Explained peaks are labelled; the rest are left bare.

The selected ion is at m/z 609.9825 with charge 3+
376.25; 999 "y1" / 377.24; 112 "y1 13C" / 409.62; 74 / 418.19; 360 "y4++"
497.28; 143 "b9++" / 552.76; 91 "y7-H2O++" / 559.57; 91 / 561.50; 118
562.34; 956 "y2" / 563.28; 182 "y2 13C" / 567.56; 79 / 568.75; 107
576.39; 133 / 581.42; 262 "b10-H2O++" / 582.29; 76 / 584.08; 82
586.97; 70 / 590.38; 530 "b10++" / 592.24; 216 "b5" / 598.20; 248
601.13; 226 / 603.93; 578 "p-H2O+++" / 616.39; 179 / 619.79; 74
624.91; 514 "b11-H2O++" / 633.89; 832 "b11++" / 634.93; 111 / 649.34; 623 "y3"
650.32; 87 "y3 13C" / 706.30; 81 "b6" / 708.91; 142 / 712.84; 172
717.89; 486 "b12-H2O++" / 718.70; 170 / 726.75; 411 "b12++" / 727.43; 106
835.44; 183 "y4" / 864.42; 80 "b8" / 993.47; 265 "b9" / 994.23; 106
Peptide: LHNQVNGTEWSWK(+229.16) 99%
Formula: C80[13C]4H123N22[15N]O23 | Share of listed intensity explained: 77% | Bonds covered: 7 of 12 | Protein: Exportin-1 (XPO1, O14980) | Observed mass: 1826.926 Da

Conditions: The biological source of the sample is Homo sapiens. The proteins underwent trypsin digestion. Spectra were acquired by CID fragmentation; the instrument was Orbitrap Fusion. The fragment scans are low resolution (about ±0.5 m/z).